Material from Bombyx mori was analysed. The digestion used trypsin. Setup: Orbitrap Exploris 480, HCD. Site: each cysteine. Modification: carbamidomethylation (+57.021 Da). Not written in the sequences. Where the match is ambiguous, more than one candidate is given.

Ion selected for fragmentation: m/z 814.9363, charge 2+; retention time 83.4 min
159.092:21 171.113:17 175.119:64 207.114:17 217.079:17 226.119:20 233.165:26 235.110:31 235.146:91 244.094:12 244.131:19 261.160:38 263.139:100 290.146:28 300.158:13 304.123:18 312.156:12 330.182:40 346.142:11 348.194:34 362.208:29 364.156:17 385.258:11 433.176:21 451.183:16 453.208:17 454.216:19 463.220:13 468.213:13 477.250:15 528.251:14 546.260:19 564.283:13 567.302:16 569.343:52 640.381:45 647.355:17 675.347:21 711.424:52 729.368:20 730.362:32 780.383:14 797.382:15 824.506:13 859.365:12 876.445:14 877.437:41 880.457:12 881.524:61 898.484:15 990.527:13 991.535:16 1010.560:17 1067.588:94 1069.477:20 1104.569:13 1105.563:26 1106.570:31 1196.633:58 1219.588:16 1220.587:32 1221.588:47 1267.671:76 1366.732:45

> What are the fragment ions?
175.119 y1+ +R, 385.258 y3+ +PL, 569.343 y5+ +PS, 640.381 y6+ +A, 711.424 y7+ +A, 824.506 y8+ +L, 881.524 y9+ +G, 1010.560 y10+ +E, 1067.588 y11+ +G, 1196.633 y12+ +E, 1267.671 y13+ +A, 1366.732 y14+ +V, 263.139 b2+ +YV, 362.208 b3+ +V, 235.146 a2+, 171.113 VA internal, 244.094 GEG internal, 300.158 VAE internal

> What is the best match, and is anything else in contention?
YVVAEGEGLAAPSPLR [0.99]

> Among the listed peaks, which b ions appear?
b2 and b3.